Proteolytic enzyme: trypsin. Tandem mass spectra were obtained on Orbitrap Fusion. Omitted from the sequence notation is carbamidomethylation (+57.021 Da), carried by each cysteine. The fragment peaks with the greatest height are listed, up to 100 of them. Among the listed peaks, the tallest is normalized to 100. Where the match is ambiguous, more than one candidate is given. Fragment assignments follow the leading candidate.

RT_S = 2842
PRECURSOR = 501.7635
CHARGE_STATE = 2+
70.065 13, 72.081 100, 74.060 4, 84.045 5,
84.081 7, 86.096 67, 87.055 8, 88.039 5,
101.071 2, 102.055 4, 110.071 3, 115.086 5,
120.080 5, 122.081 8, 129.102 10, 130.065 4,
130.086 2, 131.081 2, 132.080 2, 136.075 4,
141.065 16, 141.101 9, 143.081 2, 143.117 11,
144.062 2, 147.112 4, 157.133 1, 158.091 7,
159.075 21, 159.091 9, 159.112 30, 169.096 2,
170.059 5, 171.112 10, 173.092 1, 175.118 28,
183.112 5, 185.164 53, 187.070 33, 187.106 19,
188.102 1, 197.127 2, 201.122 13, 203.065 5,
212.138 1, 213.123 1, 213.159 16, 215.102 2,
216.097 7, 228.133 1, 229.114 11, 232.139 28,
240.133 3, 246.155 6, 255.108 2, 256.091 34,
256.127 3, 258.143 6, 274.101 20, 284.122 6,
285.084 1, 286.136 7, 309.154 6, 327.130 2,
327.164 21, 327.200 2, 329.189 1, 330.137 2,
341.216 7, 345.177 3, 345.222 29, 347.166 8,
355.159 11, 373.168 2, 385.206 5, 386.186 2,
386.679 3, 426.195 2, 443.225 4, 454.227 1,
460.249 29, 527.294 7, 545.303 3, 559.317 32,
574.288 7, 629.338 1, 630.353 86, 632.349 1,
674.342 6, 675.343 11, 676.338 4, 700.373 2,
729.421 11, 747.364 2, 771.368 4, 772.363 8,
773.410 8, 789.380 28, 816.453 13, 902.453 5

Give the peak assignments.
72.081 immonium V
630.353 y(6)
256.091 b(3)-H2O
187.070 b(2)
559.317 y(5)
159.112 int(SV-CO)
345.222 y(3)
460.249 y(4)
175.118 y(1)
159.075 a(2)
274.101 b(3)
187.106 int(SV)
816.453 y(8)
355.159 b(4)-H2O
729.421 y(7)
143.117 int(VA-CO)
171.112 int(VA)
286.136 int(AVD)
158.091 y(1)-NH3
258.143 int(SVA)
246.155 y(2)
203.065 int(DS)
385.206 int(VAVD)
88.039 immonium D
443.225 y(4)-NH3
240.133 int(SVA-H2O)
345.177 a(4)
169.096 int(SV-H2O)
373.168 b(4)
215.102 int(VD)
426.195 b(5)-H2O

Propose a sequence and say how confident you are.
1. ADSVAVDVAR: very high

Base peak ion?
m/z: 72.081 | Ion: immonium V | Description: the immonium ion of valine

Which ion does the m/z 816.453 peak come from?
m/z 816.453 is assigned as y(8), that is, the last 8 residues (SVAVDVAR), charge 1+.